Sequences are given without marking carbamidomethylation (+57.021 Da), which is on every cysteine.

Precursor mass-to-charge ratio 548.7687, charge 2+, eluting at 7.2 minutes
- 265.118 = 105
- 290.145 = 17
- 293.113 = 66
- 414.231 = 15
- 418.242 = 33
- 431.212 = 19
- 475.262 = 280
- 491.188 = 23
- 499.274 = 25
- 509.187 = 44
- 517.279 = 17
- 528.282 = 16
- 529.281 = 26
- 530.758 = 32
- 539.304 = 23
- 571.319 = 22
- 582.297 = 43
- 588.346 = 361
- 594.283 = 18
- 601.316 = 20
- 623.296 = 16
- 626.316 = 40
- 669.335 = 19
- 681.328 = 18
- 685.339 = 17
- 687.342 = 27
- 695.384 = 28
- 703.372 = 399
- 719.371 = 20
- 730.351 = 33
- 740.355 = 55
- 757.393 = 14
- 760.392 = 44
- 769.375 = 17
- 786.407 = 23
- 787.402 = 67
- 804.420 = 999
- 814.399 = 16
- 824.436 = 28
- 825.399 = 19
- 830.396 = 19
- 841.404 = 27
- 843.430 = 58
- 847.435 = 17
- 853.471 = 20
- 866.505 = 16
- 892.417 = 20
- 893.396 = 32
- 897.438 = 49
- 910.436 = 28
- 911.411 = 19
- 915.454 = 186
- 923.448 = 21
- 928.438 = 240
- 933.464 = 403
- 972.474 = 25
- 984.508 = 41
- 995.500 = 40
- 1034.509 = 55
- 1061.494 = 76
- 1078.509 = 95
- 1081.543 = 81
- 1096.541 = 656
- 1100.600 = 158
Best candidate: YETDLGKDR, probability 0.99
Monoisotopic mass: 1095.5197 Da
Precursor mass error: +2.9 ppm
Bond coverage: 7 of 8
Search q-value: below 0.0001
From protein: SH3 and multiple ankyrin repeat domains protein 2 (Shank2, Q80Z38)
Protein's organism: Mus musculus
Precursor neutral mass: 1095.523 Da
Matched peaks: 290.15 -> y2, 418.24 -> y3, 475.26 -> y4, 588.35 -> y5, 703.37 -> y6, 804.42 -> y7, 933.46 -> y8, 293.11 -> b2, 509.19 -> b4, 571.32 -> y5-NH3, 786.41 -> y7-H2O, 915.45 -> y8-H2O, 265.12 -> a2, 414.23 -> int(DLGK)

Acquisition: The biological source of the sample is Mus musculus. The sample: extract: BONCAT-labelled protein enrichment (DBCO beads). Peptides were generated by digestion with trypsin. Instrument of acquisition: timsTOF Pro.